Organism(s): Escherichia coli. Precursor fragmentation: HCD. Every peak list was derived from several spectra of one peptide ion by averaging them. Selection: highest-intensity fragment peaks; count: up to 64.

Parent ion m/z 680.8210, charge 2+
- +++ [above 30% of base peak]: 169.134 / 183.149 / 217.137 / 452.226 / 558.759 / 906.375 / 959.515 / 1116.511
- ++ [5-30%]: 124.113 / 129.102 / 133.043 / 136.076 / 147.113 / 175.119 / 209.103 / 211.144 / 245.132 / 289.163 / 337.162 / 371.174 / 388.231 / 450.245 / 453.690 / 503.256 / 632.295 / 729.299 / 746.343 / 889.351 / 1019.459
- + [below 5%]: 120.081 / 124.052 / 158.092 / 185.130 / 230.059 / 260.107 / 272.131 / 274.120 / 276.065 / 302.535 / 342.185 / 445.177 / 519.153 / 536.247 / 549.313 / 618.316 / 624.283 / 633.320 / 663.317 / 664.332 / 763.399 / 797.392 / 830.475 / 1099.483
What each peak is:
906.38: y7
183.15: internal PI-28
1116.51: y9
558.76: y9(2+)
217.14: a2
746.34: y6
1019.46: y8
211.14: internal PI
388.23: y3
175.12: y1
889.35: y7-17
503.26: y4
245.13: b2
371.17: internal PIC[+57.0215]
632.30: y5
133.04: C(cam) immonium
289.16: y2
453.69: y7(2+)
624.28: y10(2+)
158.09: y1-17
445.18: y7-17(2+)
274.12: internal IC[+57.0215]
342.19: b3
1099.48: y9-17
519.15: internal C[+57.0215]NED
Top hit: IMPIC[+57.0215]NEDVNR (confidence 99%)
Elemental formula: C55H93N17O19S2
Protein's organism: Escherichia coli
Residues whose order the peaks leave open: none